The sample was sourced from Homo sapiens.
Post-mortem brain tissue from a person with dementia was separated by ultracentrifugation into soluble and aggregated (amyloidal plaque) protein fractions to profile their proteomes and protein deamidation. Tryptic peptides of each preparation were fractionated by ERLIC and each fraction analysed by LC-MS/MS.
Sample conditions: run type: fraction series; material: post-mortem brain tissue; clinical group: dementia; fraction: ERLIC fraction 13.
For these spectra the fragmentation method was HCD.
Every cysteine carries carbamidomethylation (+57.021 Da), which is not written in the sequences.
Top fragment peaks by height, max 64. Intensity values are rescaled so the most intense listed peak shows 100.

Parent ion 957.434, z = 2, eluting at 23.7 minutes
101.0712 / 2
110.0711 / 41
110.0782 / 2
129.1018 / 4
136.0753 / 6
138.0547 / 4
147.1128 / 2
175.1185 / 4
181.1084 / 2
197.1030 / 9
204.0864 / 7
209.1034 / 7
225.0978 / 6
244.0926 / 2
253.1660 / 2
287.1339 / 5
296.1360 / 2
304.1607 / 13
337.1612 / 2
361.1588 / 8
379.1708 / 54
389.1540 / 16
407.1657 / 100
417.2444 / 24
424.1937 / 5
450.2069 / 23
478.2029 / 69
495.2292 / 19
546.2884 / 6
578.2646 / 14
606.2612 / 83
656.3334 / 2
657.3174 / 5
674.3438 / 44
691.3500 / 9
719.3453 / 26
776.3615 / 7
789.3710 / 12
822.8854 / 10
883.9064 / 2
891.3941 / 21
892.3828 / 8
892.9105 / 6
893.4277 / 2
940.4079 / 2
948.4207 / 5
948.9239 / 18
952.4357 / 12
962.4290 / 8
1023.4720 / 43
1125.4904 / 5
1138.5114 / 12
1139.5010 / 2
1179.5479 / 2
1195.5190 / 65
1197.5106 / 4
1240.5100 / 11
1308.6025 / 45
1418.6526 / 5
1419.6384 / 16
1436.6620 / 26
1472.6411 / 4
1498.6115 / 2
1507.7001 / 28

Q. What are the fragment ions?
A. {"101.0712": "imm(Q)", "110.0711": "imm(H)", "136.0753": "imm(Y)", "181.1084": "internal HA-CO", "197.1030": "internal SH-CO", "209.1034": "internal HA", "225.0978": "internal SH", "244.0926": "internal DQ", "287.1339": "y2-NH3", "296.1360": "internal ASH", "304.1607": "y2", "337.1612": "internal HAQ", "379.1708": "a4", "389.1540": "b4-H2O", "407.1657": "b4", "417.2444": "y3", "424.1937": "internal SHAQ", "450.2069": "a5", "478.2029": "b5", "546.2884": "y4", "578.2646": "a6", "606.2612": "b6", "656.3334": "y5-H2O", "657.3174": "y5-NH3", "674.3438": "y5", "691.3500": "a7", "719.3453": "b7", "776.3615": "b8", "789.3710": "y6", "822.8854": "y14²⁺", "883.9064": "b16²⁺", "891.3941": "b9", "892.9105": "y16-H2O²⁺", "948.4207": "precursor-H2O²⁺", "948.9239": "precursor-NH3²⁺", "952.4357": "y7", "962.4290": "b10", "1023.4720": "y8", "1125.4904": "b11", "1195.5190": "y10", "1240.5100": "b12", "1308.6025": "y11", "1418.6526": "y12-H2O", "1419.6384": "y12-NH3", "1436.6620": "y12", "1507.7001": "y13"}

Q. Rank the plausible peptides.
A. [Gln->pyro-Glu]-QASHAQLGDAYDQEIRE, very strong, 99%

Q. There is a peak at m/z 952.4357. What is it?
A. The ion y7 accounts for m/z 952.4357: the last 7 residues (YDQEIRE), charge 1+.